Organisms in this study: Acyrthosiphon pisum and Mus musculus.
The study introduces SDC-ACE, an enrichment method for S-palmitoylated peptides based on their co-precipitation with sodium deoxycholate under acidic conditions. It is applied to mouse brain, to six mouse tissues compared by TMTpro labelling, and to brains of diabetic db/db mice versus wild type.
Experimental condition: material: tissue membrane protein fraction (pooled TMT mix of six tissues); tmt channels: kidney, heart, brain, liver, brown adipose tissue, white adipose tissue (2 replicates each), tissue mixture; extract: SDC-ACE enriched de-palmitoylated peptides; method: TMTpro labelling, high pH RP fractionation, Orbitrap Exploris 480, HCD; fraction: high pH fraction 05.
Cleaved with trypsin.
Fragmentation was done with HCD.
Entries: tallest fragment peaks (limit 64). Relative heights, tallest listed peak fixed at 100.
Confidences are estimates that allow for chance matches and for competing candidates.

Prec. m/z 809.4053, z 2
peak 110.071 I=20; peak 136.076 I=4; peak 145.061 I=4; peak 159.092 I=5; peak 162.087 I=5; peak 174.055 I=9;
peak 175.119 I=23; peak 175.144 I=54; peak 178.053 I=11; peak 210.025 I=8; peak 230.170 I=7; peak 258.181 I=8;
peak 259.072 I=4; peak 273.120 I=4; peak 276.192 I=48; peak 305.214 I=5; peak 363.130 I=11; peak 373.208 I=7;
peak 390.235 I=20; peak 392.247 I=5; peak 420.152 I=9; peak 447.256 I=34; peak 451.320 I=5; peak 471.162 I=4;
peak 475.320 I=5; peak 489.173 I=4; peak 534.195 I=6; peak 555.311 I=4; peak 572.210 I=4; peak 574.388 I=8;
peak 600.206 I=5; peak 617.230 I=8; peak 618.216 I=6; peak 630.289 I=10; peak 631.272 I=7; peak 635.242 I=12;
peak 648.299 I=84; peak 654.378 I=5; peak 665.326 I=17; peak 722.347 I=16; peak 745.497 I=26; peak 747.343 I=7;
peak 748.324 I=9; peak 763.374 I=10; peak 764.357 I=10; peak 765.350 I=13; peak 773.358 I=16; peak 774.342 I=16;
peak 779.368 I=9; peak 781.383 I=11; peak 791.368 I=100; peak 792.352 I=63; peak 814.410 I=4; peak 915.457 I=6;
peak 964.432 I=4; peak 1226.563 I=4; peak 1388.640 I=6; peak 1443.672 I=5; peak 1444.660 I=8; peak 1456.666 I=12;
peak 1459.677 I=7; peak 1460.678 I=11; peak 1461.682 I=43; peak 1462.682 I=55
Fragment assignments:
175.119  y1
964.432  y7
1226.563  y9
392.247  b1
555.311  b2
654.378  b3
814.410  b4
915.457  b5
273.120  y2-NH3
136.076  Imm-Y
159.092  Imm-W
305.214  cleaved tag
Candidate: [TMTpro]-SYVC[Carbamidomethyl]TWNLDR
Estimated probability: 0.90
Mods: a TMTpro tag on the N-terminus and carbamidomethylation on C4; Chemical formula: C65[13C]7H109N17[15N]2O21S; Backbone bonds with an ion: 6 of 9; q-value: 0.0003; Organism: Mus musculus; Measured neutral mass: 1616.796 Da; Order not shown by the fragments: W6-D9